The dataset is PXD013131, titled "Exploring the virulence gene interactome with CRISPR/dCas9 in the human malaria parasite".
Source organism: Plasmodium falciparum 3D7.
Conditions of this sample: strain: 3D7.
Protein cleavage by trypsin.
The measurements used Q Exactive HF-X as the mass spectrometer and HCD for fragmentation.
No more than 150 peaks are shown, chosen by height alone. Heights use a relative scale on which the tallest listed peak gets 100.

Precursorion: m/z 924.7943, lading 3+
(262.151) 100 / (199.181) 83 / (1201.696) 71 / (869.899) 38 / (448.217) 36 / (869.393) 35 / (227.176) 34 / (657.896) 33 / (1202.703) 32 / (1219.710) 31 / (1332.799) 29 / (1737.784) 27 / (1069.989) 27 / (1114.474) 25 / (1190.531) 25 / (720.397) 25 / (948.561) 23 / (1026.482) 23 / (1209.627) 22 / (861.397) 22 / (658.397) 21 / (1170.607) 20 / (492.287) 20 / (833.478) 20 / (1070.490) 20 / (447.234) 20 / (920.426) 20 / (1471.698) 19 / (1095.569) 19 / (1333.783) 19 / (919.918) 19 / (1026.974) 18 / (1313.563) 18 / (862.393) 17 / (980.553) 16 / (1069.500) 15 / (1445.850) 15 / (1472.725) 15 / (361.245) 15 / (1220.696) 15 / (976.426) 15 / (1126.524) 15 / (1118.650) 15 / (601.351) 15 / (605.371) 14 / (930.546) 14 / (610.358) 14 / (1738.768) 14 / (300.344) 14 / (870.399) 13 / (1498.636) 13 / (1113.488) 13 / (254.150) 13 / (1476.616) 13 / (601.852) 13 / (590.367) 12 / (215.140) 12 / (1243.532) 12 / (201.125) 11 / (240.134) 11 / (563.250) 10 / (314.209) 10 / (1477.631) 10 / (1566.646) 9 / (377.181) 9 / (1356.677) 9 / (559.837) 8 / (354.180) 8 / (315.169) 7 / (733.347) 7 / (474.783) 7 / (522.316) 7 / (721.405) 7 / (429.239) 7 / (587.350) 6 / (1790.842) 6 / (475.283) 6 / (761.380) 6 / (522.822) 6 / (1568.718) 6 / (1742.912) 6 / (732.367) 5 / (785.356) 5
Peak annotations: 361.245 y3 +TIK; 492.287 y4 +M; 605.371 y5 +I; 720.397 y6 +D; 833.478 y7 +L; 980.553 y8 +F; 1095.569 y9 +D; 1209.627 y10 +N; 1356.677 y11 +F; 1471.698 y12 +D; 227.176 b2 +II; 314.209 b3 +S; 429.239 b4 +D; 587.350 y5-H2O; 1069.500 b11-H2O; 199.181 a2; 721.405 y6 13C
Peptide matches:
  IISDVDKDGSGTIDFNDFLDIMTIK, probability 0.99
PTMs: none
Molecular formula: C122H194N28O43S
Monoisotopic mass: 2771.3575 Da
Neutral mass: 2771.361 Da
Residues the ladder does not order: V5-I13, T23-K25